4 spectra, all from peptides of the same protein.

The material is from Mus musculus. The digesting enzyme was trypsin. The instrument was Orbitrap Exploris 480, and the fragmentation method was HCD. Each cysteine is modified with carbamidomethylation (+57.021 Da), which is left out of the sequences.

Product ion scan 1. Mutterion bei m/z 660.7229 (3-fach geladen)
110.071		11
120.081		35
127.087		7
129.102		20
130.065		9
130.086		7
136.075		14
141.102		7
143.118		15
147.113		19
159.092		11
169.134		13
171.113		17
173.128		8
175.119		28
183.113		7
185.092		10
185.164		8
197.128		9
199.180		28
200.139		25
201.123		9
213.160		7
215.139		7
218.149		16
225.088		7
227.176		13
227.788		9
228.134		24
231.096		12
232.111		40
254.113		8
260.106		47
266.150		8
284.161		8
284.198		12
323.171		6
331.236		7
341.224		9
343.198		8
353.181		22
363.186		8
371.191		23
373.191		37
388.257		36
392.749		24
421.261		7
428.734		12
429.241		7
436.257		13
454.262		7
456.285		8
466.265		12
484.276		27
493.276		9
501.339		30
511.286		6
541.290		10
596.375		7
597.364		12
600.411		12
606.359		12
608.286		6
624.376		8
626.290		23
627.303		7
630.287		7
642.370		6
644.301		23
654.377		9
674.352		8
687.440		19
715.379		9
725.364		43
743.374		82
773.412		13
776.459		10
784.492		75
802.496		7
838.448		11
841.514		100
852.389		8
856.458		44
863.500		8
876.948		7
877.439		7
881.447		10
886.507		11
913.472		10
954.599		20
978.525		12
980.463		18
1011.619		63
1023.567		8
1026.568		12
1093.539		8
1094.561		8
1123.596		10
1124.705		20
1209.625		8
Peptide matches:
  CVLPSSVIIGLGPSVLGLAK	99%
Peak annotations:
129.102,y1-H2O
130.086,y1-NH3
143.118,IG-CO internal
147.113,y1
171.113,IG internal
185.092,PS internal
185.164,VL-CO internal
199.180,II-CO internal
200.139,y2-H2O
201.123,y2-NH3
213.160,VL internal
218.149,y2
227.176,II internal
228.134,GLG internal
232.111,a2
260.106,b2
266.150,PSV-H2O internal
284.161,PSV internal
284.198,IIG internal
331.236,y3
371.191,PSSV internal
373.191,b3
388.257,y4
392.749,y8++
421.261,y9++
484.276,PSSVI internal
501.339,y5
597.364,PSSVII internal
600.411,y6
626.290,b6-H2O
644.301,b6
687.440,y7
715.379,a7
725.364,b7-H2O
743.374,b7
784.492,y8
838.448,b8-H2O
841.514,y9
856.458,b8
954.599,y10
1011.619,y11
1026.568,b10
1124.705,y12

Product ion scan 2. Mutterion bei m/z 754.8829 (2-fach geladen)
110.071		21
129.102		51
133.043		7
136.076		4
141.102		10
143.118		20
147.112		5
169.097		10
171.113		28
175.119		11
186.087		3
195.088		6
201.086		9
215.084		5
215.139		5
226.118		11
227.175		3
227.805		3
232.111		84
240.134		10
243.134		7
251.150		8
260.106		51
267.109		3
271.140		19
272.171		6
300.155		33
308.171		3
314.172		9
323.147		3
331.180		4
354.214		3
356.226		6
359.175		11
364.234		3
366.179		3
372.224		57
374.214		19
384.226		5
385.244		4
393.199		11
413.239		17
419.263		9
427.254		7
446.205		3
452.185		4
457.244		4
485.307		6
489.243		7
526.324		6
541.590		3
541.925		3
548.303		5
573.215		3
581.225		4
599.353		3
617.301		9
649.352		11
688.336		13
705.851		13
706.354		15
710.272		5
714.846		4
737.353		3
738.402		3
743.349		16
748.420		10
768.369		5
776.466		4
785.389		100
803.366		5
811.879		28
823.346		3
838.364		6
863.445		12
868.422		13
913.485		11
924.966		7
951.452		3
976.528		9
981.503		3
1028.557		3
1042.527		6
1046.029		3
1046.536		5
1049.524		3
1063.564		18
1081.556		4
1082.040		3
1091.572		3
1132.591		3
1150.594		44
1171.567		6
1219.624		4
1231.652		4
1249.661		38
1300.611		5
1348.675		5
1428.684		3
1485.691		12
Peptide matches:
  CVVSSLDVTESGKK	99%
Peak annotations:
129.102,y1-H2O
133.043,a1
147.112,y1
232.111,a2
260.106,b2
331.180,a3
359.175,b3
419.263,y4
446.205,b4
548.303,y5
649.352,y6
748.420,y7
863.445,y8
976.528,y9
1046.536,y10-NH3
1063.564,y10
1132.591,y11-H2O
1150.594,y11
1231.652,y12-H2O
1249.661,y12
Looks chimeric with: VAELILHGQEEEKPAQDQAR (3+), giving b2 171.113, y1 175.119, b3 300.155, y3 374.214, b4 413.239, y4 489.243, b5 526.324, y5 617.301, y6 688.336, b7 776.466, y7 785.389, y8 913.485, y9 1042.527, y10 1171.567, b11 1219.624, y11 1300.611, b12 1348.675, y13 1485.691

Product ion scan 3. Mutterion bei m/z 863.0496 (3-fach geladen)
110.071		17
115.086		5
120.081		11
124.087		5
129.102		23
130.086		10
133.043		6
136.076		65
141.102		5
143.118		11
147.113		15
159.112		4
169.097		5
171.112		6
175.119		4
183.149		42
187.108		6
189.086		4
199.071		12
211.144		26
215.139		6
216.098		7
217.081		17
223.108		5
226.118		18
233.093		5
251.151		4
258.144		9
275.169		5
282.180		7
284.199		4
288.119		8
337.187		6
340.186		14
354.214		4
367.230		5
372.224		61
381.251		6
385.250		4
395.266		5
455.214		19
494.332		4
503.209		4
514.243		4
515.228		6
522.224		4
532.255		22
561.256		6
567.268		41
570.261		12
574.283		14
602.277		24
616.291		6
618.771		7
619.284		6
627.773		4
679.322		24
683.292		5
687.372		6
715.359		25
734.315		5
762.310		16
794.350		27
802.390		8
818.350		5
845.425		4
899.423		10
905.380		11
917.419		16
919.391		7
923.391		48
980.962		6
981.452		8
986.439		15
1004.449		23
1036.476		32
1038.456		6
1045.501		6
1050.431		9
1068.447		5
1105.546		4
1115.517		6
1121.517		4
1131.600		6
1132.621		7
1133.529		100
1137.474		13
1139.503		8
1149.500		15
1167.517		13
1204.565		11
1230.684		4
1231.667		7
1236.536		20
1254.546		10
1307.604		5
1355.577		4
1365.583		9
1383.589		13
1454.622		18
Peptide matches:
  VSMFHLSDSYSEAPLEDFCPQK	99%
Peak annotations:
110.071,H immonium
120.081,F immonium
129.102,y1-H2O
130.086,y1-NH3
133.043,C(cam) immonium
136.076,Y immonium
147.113,y1
159.112,a2
169.097,b2-H2O
183.149,PL-CO internal
187.108,b2
189.086,SE-CO internal
199.071,SE-H2O internal
211.144,PL internal
217.081,SE internal
226.118,PQ internal
251.151,HL internal
258.144,y2-NH3
275.169,y2
282.180,APL internal
288.119,SEA internal
340.186,PLE internal
354.214,y3-H2O
372.224,y3
455.214,PLED internal
503.209,SMFH internal
514.243,y4-H2O
515.228,y4-NH3
532.255,y4
567.268,y9++
574.283,a5
602.277,b5
618.771,b11-H2O++
627.773,b11++
679.322,y5
683.292,b12-H2O++
715.359,b6
762.310,PLEDFC internal
794.350,y6
802.390,b7
905.380,y7-H2O
917.419,b8
923.391,y7
986.439,b9-H2O
1004.449,b9
1036.476,y8
1115.517,y9-H2O
1133.529,y9
1149.500,b10-H2O
1167.517,b10
1204.565,y10
1236.536,b11-H2O
1254.546,b11
1365.583,b12-H2O
1383.589,b12
1454.622,b13

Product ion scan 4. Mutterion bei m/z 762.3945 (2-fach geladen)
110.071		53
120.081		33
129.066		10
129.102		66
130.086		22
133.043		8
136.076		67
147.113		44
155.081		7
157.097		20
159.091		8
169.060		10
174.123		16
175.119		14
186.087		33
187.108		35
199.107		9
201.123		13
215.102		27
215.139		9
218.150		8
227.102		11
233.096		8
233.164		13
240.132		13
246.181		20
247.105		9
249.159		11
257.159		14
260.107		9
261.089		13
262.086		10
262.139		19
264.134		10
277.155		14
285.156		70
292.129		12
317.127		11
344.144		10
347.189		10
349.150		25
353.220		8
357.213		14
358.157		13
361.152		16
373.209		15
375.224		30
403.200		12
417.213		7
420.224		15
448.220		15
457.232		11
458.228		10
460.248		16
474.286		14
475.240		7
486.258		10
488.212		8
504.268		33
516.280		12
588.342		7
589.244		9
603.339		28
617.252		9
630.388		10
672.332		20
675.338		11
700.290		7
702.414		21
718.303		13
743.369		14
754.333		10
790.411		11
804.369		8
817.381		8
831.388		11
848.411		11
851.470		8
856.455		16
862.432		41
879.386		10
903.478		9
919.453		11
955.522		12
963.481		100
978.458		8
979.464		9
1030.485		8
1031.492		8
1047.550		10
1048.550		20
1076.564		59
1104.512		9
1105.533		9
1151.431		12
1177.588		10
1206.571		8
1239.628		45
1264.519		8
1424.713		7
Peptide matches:
  VGQYLTCVVEEVK	99%
Peak annotations:
129.102,a2
130.086,y1-NH3
133.043,C(cam) immonium
136.076,Y immonium
147.113,y1
157.097,b2
186.087,GQ internal
215.139,LT internal
246.181,y2
249.159,YL-CO internal
257.159,a3
260.107,CV internal
262.086,TC internal
264.134,QY-CO internal
277.155,YL internal
285.156,b3
292.129,QY internal
349.150,GQY internal
357.213,y3-H2O
361.152,TCV internal
375.224,y3
420.224,a4
448.220,b4
457.232,VVEE internal
486.258,y4-H2O
504.268,y4
603.339,y5
675.338,y11-H2O++
804.369,b7-H2O
862.432,y7
963.481,y8
1076.564,y9
1239.628,y10
1424.713,y12
Looks chimeric with: EKMFVDEVVTGQECGVVLDK (3+), giving y2 262.139, y7 790.411, b7 879.386, y8 919.453, b8 978.458

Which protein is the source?
Protein RRP5 homolog (Pdcd11, Q6NS46).